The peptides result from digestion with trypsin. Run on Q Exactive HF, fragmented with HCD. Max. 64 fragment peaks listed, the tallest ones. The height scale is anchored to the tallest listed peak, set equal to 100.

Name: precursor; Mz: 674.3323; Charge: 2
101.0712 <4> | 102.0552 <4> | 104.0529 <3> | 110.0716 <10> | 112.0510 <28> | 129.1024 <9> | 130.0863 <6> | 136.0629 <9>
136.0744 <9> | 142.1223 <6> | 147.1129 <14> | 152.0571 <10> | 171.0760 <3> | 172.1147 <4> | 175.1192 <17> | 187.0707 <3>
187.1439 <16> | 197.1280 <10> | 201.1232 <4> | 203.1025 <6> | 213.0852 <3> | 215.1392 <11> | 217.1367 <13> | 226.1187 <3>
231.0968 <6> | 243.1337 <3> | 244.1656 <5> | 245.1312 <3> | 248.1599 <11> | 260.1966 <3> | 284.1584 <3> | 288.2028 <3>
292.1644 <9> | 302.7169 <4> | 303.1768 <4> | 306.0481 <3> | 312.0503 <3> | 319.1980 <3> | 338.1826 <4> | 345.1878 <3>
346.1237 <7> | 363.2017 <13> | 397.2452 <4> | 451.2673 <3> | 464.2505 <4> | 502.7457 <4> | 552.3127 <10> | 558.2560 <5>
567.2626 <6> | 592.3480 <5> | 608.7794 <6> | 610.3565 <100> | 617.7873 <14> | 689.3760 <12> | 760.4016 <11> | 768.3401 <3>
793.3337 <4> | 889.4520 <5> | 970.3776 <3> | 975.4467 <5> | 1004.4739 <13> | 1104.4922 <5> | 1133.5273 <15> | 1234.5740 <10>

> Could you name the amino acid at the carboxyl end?
Arginine [R].

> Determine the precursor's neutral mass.
1346.650 Da, i.e. (m/z − 1.00728) × 2.

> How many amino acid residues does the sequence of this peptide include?
11 residues long.

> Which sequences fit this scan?
ITEDEAHTLYR, 99%

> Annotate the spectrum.
175.1192 y(1)
338.1826 y(2)
451.2673 y(3)
552.3127 y(4)
689.3760 y(5)
345.1878 y(5)^2
760.4016 y(6)
889.4520 y(7)
1004.4739 y(8)
502.7457 y(8)^2
1133.5273 y(9)
567.2626 y(9)^2
1234.5740 y(10)
617.7873 y(10)^2
215.1392 b(2)
558.2560 y(9)-H2O^2
608.7794 y(10)-H2O^2
197.1280 b(2)-H2O
187.1439 a(2)
346.1237 int. TED
102.0552 imm E
110.0716 imm H
136.0744 imm Y

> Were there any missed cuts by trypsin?
Count: 0.

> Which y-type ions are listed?
y1, y2, y3, y4, y5, y6, y7, y8, y9 and y10.

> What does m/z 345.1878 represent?
Peak at m/z 345.1878, assigned y(5)^2: the last 5 residues (HTLYR), charge 2+.